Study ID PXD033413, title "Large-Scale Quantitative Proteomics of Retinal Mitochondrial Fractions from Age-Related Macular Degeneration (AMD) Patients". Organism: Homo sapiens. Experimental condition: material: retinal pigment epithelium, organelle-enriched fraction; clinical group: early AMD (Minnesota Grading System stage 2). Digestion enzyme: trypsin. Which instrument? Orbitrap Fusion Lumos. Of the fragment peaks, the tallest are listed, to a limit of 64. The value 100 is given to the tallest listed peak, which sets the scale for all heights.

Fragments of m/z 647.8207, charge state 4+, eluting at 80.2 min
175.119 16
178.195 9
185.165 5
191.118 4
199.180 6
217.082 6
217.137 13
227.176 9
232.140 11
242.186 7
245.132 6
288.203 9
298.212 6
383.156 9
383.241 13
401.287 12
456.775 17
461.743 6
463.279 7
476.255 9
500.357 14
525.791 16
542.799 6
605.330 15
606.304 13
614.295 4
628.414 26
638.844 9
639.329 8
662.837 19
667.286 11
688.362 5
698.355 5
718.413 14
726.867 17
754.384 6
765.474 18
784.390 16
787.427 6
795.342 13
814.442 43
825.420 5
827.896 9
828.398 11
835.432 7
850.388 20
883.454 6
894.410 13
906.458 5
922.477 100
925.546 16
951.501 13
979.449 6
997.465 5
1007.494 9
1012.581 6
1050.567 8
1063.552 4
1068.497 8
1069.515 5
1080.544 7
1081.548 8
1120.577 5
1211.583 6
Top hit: KSFELLSESDGALMEHPEVSQVR
How sure: 0.99
PTMs: none | Formula: C111H178N30O39S | Monoisotopic mass: 2587.2588 Da | Precursor mass error: -2.0 ppm | Intensity explained: 26% | Bonds covered: 11 of 22 | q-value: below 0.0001 | Protein: Bestrophin-1 (BEST1, O76090) | Residues: 511-533 | Protein's organism: Homo sapiens | Order not shown by the fragments: K1-L5, S7-E8, S9-D10, P17-V22
What each peak is:
175.119: y1
814.442: y7
951.501: y8
476.255: y8^2
1080.544: y9
1211.583: y10
662.837: y11^2
698.355: y12^2
726.867: y13^2
827.896: y15^2
605.330: b5
718.413: b6
787.427: b7-H2O
828.398: y15^2+i
1081.548: y9+i